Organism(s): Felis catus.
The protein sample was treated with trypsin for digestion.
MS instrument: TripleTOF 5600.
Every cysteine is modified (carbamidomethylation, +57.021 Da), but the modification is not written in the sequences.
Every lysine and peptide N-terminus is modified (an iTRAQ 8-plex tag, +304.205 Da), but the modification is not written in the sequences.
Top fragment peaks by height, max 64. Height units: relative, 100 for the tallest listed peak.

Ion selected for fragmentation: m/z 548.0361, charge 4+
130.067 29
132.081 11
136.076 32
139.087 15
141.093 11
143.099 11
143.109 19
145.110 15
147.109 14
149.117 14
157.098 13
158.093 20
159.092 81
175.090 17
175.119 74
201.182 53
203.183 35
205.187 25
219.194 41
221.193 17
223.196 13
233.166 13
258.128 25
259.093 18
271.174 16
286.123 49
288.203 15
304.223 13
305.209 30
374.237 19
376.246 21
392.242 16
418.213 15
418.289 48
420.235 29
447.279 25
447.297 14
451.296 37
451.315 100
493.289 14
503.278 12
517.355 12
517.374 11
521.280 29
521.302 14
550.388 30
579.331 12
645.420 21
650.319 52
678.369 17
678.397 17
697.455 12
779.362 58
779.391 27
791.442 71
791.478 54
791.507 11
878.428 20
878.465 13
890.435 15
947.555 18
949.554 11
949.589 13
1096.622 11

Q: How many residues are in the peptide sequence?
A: Its length is 13 residues.

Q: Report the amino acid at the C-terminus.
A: The residue is lysine (K).

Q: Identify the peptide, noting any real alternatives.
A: SEEEVFAWNNEVK (prob. 0.99)

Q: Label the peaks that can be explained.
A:
| m/z | ion |
|---|---|
| 451.315 | y_1 |
| 550.388 | y_2 |
| 392.242 | b_1 |
| 521.280 | b_2 |
| 650.319 | b_3 |
| 779.362 | b_4 |
| 878.428 | b_5 |
| 890.435 | y_12-H2O^2 |
| 503.278 | b_2-H2O |
| 493.289 | a_2 |
| 159.092 | immonium W |
| 305.209 | tag ion |

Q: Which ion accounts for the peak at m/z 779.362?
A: It is b_4 at m/z 779.362: the first 4 residues (SEEE), charge 1+.

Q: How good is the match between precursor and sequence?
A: The calculated value is m/z 548.0388, and the resulting error is -5.0 ppm.

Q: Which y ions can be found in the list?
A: y1 and y2.